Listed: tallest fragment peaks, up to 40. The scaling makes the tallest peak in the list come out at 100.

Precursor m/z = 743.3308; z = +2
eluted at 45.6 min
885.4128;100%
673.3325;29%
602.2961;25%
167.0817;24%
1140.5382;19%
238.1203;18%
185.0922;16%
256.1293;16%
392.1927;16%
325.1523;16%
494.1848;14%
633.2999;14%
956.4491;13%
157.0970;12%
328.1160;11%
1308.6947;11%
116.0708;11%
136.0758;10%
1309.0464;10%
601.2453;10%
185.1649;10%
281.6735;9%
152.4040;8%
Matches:
1. EESPSAPDAPTC[Carbamidomethyl]PK 90%
Calculated mass: 1484.6453 Da
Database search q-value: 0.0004
Peptide ends: one end was not made by the enzyme
Peak identities:
* 157.0970 = int(SP-CO)
* 167.0817 = int(SP-H2O)
* 185.0922 = int(SP)
* 238.1203 = int(PSA-H2O)
* 256.1293 = int(PSA)
* 328.1160 = b3-H2O
* 601.2453 = b6
* 602.2961 = y5
* 673.3325 = y6
* 885.4128 = y8
* 956.4491 = y9
* 1140.5382 = y11

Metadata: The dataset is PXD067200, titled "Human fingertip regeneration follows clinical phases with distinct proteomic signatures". Sample organism: Homo sapiens. Human fingertip amputations were treated with a silicone finger cap with a reservoir from which wound fluid was collected at regular intervals during regeneration. Wound fluid proteomes were profiled by gel-based LC-MS/MS to characterize four clinically defined regeneration phases (coagulation, hypergranulation, proliferation, epithelialization). Each wound fluid sample was separated on a gel and cut into several regions that were measured separately. Recorded for this sample: material: wound fluid; clinical group: fingertip amputation wound; treatment: silicone finger cap. Proteins were subjected to digestion with trypsin. The instrument in this experiment was Q Exactive HF.